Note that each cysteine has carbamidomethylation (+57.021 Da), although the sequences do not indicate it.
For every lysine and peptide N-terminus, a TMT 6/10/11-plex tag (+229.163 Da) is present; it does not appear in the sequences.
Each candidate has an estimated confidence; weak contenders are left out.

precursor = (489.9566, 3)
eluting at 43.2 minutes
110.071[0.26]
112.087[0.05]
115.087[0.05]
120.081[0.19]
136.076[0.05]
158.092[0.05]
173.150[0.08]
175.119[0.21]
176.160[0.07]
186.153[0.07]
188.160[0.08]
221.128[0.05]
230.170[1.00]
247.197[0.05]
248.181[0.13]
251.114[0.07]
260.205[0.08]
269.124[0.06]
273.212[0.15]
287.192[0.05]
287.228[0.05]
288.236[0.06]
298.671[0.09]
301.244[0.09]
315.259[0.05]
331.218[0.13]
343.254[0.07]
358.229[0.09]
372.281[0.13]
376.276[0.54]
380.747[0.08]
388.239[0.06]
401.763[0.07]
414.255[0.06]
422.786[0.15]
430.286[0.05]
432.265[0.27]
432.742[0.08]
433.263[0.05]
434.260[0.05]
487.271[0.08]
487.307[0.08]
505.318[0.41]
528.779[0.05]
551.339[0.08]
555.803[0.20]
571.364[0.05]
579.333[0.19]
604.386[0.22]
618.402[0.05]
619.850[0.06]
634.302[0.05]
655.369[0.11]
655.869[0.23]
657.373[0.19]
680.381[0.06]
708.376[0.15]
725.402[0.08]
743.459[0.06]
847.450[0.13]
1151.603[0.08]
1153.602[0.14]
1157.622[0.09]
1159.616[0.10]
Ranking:
* TTFERVEK, near certain
Modified residues: only the fixed ones; Error: -1.3 ppm; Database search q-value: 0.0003; Organism: Mus musculus
Peaks accounted for: 230.170: tag ion, 376.276: y1, 505.318: y2, 432.265: b2, 604.386: y3, 579.333: b3, 120.081: Imm-F, 708.376: b4, 847.450: b5-17, 331.218: b1, 551.339: a3, 380.747: y4^2, 487.307: y2-18, 432.742: b5^2, 743.459: y4-17, 414.255: b2-18, 680.381: a4, 112.087: Imm-R-17

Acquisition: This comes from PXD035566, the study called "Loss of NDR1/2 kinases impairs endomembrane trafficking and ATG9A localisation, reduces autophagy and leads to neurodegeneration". The sample was taken from Mus musculus. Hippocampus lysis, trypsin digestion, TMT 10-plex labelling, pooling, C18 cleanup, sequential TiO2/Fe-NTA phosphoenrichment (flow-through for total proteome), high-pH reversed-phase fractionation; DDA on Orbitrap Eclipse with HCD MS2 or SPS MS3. Conditions of this sample: strain: C57BL/6J background; material: hippocampus; time: postnatal day 20; extract: total proteome (phospho-enrichment flow-through), high-pH reversed-phase fraction; tmt mix: 5 control and 5 Ndr1/2 double knockout hippocampi; fraction: high-pH fraction 4. Cleaved with trypsin. Fragment spectra were generated by HCD and measured on Orbitrap Eclipse.